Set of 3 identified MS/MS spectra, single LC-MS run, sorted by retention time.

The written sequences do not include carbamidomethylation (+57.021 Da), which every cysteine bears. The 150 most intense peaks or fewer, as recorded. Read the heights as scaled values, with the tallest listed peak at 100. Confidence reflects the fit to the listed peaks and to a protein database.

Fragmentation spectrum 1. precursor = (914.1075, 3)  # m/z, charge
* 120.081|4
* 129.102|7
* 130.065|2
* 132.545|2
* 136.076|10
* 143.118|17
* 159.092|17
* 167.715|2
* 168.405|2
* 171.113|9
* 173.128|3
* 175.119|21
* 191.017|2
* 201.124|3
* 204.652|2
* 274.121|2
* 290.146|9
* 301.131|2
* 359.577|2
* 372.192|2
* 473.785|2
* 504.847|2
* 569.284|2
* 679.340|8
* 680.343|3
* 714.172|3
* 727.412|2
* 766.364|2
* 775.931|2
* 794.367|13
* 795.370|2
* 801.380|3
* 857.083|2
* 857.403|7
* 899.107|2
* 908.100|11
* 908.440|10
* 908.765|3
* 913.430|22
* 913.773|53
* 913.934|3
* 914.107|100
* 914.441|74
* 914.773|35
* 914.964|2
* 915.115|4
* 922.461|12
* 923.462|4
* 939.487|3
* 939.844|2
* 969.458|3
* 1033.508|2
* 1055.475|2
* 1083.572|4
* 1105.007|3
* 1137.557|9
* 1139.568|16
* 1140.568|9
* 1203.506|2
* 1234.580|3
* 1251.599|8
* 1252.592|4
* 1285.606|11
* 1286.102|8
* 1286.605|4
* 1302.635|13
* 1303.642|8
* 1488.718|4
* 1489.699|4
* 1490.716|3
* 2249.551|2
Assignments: y1+ +R = 175.119 | y2+ +D = 290.146 | y5+ +FLE = 679.340 | y6+ +D = 794.367 | y7+ +K = 922.461 | y9+ +SQ = 1137.557 | y9++ = 569.284 | y10+ +N = 1251.599 | y20++ = 1234.580 | b2+ +AV = 171.113 | b7+ = 727.412 | b9+ +PD = 939.487 | b11+ +AE = 1139.568 | b12+ +Y = 1302.635 | b13+ +W = 1488.718 | y8-NH3+ = 1033.508 | y18-NH3++ = 1105.007 | b12-NH3+ = 1285.606 | a2+ = 143.118 | parent-NH3+++ = 908.100 | parent+++ = 913.773 | internal-VT-CO = 173.128 | internal-VT = 201.124 | internal-WN = 301.131 | F immonium = 120.081 | Y immonium = 136.076 | W immonium = 159.092 | y5+ isotope = 680.343 | y6+ isotope = 795.370 | parent-NH3+++ isotope = 908.440 | parent+++ isotope = 914.107 | parent+++ 2nd isotope = 914.441 | parent+++ 3rd isotope = 914.773 | y7+ isotope = 923.462 | b11+ isotope = 1140.568 | y10+ isotope = 1252.592 | b12-NH3+ isotope = 1286.605 | b12+ isotope = 1303.642
Top hit: AVTELGRPDAEYWNSQKDFLEDR as its M+1 isotope
Confidence in the match: high
Chemical formula: C120H179N33O41 | Backbone bonds with an ion: 13 of 22 | Species: Homo sapiens

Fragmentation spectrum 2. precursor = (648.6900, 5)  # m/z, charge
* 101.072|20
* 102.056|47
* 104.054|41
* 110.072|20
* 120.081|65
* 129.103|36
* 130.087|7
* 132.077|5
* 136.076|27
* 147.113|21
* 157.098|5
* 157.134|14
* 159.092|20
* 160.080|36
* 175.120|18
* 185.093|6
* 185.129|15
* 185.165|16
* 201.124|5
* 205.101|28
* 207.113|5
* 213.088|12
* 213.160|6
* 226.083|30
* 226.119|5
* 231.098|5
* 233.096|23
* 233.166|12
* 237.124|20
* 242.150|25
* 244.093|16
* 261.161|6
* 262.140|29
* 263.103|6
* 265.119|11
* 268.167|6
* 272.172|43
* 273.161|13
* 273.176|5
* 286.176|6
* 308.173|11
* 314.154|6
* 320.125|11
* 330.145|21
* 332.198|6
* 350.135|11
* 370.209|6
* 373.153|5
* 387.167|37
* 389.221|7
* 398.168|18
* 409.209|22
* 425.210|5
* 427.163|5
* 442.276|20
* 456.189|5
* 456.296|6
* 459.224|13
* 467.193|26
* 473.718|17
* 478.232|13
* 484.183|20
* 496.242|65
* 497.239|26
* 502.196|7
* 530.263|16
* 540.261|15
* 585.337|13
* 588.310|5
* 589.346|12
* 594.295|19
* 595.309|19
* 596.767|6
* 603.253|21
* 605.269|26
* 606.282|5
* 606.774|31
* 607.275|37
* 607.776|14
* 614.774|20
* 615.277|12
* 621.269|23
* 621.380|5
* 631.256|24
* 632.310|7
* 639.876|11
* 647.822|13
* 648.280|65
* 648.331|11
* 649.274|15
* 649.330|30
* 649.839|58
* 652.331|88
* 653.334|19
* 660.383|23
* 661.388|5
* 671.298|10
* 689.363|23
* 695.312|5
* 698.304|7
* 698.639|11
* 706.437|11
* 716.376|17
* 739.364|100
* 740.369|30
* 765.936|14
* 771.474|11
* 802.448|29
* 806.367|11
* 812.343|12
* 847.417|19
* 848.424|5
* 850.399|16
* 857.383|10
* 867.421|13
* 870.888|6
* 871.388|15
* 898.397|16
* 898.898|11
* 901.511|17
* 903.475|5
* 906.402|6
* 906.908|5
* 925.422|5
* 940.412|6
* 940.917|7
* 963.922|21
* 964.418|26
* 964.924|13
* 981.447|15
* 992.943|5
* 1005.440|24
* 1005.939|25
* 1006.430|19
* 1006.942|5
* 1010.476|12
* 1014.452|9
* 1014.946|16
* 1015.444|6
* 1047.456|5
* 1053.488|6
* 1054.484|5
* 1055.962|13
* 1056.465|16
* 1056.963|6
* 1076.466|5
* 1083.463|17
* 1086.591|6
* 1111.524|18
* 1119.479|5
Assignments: y1+ +K = 147.113 | y2+ +D = 262.140 | y3+ +F = 409.209 | y4+ +S = 496.242 | y5+ +V = 595.309 | y6+ +G = 652.331 | y7+ +S = 739.364 | y8+ +Q = 867.421 | y11++ +TEN = 606.282 | b2+ +MT = 233.096 | b5+ +VAH = 540.261 | b6+ +M = 671.298 | b7+ +W = 857.383 | b9+ +FD = 1119.479 | b13++ = 806.367 | b14++ +E = 870.888 | b15++ +A = 906.402 | b16++ +D = 963.922 | b17++ +T = 1014.452 | y1-H2O+ = 129.103 | y1-NH3+ = 130.087 | y4-H2O+ = 478.232 | y8-NH3+ = 850.399 | y8-H2O++ = 425.210 | b3-H2O+ = 314.154 | b17-H2O++ = 1005.440 | b18-H2O++ = 1055.962 | a2+ = 205.101 | internal-VAH = 308.173 | internal-SFD = 350.135 | Q immonium = 101.072 | E immonium = 102.056 | M immonium = 104.054 | H immonium = 110.072 | F immonium = 120.081 | W immonium = 159.092 | y6+ isotope = 653.334 | y7+ isotope = 740.369 | b14++ isotope = 871.388 | b15++ isotope = 906.908 | b16++ isotope = 964.418 | b16++ 2nd isotope = 964.924 | b17-H2O++ isotope = 1005.939 | b17++ isotope = 1014.946 | b17++ 2nd isotope = 1015.444 | b18-H2O++ isotope = 1056.465 | b18-H2O++ 2nd isotope = 1056.963
Top hit: MTVAHMWFDNQIHEADTTENQSGVSFDK as its M+1 isotope
Confidence in the match: high
Chemical formula: C139H204N38O48S2 | Backbone bonds with an ion: 18 of 27 | Species: Homo sapiens

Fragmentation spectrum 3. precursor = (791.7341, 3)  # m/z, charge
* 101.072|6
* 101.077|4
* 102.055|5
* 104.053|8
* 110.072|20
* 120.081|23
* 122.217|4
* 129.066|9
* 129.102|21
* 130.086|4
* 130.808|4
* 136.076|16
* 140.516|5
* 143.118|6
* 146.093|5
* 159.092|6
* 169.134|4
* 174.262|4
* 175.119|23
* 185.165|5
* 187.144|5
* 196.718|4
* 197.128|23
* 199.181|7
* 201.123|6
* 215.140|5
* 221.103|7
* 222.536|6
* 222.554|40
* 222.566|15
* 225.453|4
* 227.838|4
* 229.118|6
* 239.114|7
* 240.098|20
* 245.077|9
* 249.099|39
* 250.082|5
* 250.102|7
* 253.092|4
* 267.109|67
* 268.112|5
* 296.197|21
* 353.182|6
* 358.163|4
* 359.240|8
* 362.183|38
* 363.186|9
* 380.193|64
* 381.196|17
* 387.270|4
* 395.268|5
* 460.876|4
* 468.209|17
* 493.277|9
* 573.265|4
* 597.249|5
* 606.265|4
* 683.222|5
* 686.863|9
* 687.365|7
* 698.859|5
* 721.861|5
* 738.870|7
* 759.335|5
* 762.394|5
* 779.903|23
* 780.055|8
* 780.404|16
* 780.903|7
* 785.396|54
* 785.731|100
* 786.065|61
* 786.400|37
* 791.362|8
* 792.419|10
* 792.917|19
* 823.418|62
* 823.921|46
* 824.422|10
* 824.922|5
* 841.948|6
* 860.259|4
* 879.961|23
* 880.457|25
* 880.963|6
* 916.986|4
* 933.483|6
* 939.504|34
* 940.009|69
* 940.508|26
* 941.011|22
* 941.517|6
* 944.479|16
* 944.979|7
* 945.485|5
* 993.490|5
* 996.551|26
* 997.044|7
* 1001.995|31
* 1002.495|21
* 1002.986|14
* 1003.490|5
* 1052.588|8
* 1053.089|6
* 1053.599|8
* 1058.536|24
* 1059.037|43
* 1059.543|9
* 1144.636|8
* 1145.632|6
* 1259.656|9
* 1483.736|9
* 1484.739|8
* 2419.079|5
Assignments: y1+ +R = 175.119 | y3+ +AL = 359.240 | y13++ = 686.863 | y14++ +W = 779.903 | y15++ +S = 823.418 | y16++ +L = 879.961 | y17++ +E = 944.479 | y18++ +D = 1001.995 | y19++ +L = 1058.536 | y18-NH3++ = 993.490 | b2-H2O+ = 239.114 | b2-NH3+ = 240.098 | b3-NH3+ = 353.182 | b4-NH3+ = 468.209 | b5-NH3+ = 597.249 | a1+ = 101.072 | parent-H2O+++ = 785.396 | parent-NH3+++ = 785.731 | internal-LDE = 358.163 | E immonium = 102.055 | W immonium = 159.092 | y13++ isotope = 687.365 | y14++ isotope = 780.404 | y14++ 2nd isotope = 780.903 | parent-NH3+++ isotope = 786.065 | parent-NH3+++ 2nd isotope = 786.400 | y15++ isotope = 823.921 | y15++ 2nd isotope = 824.422 | y15++ 3rd isotope = 824.922 | y16++ isotope = 880.457 | y16++ 2nd isotope = 880.963 | y17++ isotope = 944.979 | y17++ 2nd isotope = 945.485 | y18++ isotope = 1002.495 | y19++ isotope = 1059.037 | y19++ 2nd isotope = 1059.543
Top hit: QQLDELSWATALAEGERDALR as its M+1 isotope
Confidence in the match: high
Chemical formula: C101H162N30O36 | Backbone bonds with an ion: 9 of 20 | Species: Homo sapiens

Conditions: The sample is from Homo sapiens. Sample details: material: kidney tissue; method: LC-MS/MS, Q Exactive HF. The digest was prepared with trypsin. Precursors were fragmented using HCD.